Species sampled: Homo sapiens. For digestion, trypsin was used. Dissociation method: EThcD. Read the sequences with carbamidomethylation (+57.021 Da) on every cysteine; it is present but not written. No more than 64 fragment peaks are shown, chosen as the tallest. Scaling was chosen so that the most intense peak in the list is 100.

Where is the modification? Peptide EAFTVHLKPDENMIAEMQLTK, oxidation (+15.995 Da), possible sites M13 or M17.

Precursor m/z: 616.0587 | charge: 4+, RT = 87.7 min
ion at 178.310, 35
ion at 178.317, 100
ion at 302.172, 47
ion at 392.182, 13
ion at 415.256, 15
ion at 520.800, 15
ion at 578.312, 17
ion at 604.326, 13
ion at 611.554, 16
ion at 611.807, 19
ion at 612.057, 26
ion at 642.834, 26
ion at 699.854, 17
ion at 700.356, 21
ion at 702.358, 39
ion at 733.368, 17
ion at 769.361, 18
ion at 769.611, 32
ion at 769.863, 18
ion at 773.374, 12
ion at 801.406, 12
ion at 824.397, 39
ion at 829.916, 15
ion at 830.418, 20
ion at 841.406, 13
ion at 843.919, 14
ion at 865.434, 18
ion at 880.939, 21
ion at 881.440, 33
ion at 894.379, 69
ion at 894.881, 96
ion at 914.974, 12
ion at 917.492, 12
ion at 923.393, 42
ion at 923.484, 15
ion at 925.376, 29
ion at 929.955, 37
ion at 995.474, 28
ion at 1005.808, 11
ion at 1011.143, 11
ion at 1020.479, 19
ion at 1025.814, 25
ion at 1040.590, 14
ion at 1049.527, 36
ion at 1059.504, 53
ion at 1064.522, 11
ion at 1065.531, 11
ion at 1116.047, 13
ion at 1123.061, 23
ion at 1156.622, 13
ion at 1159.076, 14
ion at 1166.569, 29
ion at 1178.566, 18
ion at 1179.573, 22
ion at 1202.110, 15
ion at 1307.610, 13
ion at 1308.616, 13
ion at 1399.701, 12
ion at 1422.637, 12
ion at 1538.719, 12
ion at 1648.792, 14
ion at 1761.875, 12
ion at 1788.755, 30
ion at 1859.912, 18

The position is M13, as in EAFTVHLKPDENM(ox)IAEMQLTK. A fit to z6 at 733.368, c15²⁺ at 865.434 and c16²⁺ at 929.955 is obtained with M13 and not with M17.

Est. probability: 98%
Fragment annotation:
| m/z | ion |
|---|---|
| 604.326 | z5 |
| 733.368 | z6 |
| 917.492 | z8 |
| 1064.522 | z9 |
| 1178.566 | z10 |
| 1307.610 | z11 |
| 1422.637 | z12 |
| 824.397 | z14²⁺ |
| 880.939 | z15²⁺ |
| 1049.527 | z18²⁺ |
| 1123.061 | z19²⁺ |
| 702.358 | c6 |
| 1040.590 | c9 |
| 520.800 | c9²⁺ |
| 578.312 | c10²⁺ |
| 642.834 | c11²⁺ |
| 699.854 | c12²⁺ |
| 773.374 | c13²⁺ |
| 829.916 | c14²⁺ |
| 865.434 | c15²⁺ |
| 929.955 | c16²⁺ |
| 995.474 | c17²⁺ |
| 1059.504 | c18²⁺ |
| 1116.047 | c19²⁺ |
| 1065.531 | z9+H |
| 1179.573 | z10+H |
| 1308.616 | z11+H |
| 1648.792 | z14+H |
| 1761.875 | z15+H |
| 611.554 | precursor-H2O⁴⁺ |
| 611.807 | precursor-NH3⁴⁺ |
| 612.057 | precursor-NH3⁴⁺ isotope |
| 700.356 | c12²⁺ isotope |
| 830.418 | c14²⁺ isotope |
| 881.440 | z15²⁺ isotope |